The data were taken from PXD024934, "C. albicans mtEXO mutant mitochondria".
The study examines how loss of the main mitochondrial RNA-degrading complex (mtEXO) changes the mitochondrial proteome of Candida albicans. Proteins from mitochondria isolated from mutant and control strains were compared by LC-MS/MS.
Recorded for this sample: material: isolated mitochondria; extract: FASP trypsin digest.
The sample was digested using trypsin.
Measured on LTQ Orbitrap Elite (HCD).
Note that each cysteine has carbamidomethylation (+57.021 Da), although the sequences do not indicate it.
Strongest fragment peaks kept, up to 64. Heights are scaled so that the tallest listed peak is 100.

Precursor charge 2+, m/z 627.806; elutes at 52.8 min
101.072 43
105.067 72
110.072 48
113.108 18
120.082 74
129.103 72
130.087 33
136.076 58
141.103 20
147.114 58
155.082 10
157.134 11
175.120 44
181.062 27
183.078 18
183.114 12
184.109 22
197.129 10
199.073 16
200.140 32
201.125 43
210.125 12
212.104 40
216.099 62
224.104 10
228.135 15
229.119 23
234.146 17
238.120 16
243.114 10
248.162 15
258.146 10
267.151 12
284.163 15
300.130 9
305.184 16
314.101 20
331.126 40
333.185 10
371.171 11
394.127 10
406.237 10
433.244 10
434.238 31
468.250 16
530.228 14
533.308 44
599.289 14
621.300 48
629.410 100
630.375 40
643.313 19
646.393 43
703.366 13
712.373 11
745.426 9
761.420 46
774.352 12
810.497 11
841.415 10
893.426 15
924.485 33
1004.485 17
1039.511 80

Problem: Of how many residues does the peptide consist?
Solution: 11 residues in total.

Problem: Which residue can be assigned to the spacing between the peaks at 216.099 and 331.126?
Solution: Spacing 115.027 -> aspartate (D), residue mass 115.027.

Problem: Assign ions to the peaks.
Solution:
mz,ion
101.072,imm. Q
136.076,imm. Y
175.120,y1
199.073,b2-NH3
216.099,b2
258.146,VTG internal
314.101,b3-NH3
331.126,b3
394.127,DYD internal
434.238,y4
533.308,y5
646.393,y6
761.420,y7
924.485,y8
1039.511,y9

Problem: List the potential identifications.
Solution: SQDYDIVTGTR
Confidence: very strong, 99%

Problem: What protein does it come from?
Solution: Dolichol-phosphate mannosyltransferase subunit 1 (DPM1, A0A1D8PEA2), residues 116 to 126.

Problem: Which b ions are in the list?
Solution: b2 and b3.

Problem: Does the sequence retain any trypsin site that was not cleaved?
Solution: Missed sites: 0.